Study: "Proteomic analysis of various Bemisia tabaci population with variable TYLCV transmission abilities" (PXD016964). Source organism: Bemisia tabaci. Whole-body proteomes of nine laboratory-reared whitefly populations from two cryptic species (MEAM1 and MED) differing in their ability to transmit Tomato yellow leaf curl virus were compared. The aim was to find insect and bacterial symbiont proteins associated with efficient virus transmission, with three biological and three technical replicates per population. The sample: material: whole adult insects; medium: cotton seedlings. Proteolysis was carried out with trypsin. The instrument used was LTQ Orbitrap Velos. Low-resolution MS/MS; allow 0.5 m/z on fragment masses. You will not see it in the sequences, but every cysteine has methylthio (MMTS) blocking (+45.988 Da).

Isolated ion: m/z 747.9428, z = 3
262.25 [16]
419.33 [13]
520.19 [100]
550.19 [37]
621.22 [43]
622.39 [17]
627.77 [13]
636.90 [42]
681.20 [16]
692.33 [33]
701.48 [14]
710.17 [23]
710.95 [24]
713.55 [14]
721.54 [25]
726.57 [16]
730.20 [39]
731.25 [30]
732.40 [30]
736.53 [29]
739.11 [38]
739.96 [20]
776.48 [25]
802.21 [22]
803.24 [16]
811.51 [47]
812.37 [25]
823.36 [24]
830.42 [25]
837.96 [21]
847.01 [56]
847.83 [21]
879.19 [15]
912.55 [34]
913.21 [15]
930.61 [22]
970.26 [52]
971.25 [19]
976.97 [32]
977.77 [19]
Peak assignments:
y5 621.22
y6 692.33
y7 823.36
y8 970.26
y14++ 739.11
b12++ 636.90
b13++ 710.17
b15++ 811.51
b17++ 912.55
b18++ 976.97
b12-H2O++ 627.77
b15-H2O++ 802.21
y4 or b4 550.19
b16-H2O++ or y16-H2O++ 837.96
y16++ or b16++ 847.01
y5 isotope 622.39
y8 isotope 971.25
Top hit: RECDSESCGGGVFMAAMEDR
Est. probability: 99%
Alternatives: none in contention
Mods: only the fixed ones
Calculated monoisotopic mass: 2240.8087 Da
Precursor error: -1.0 ppm
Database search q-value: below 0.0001
Protein match: Ubiquitin-like domain-containing protein (BEMITA_LOCUS9378, A0A9P0F5L3)
Position in protein: 119-138
Species: Bemisia tabaci
Neutral mass: 2240.807 Da
Order not fixed by the main ion series: R1-E6, S7-V12, A16-M17, D19-R20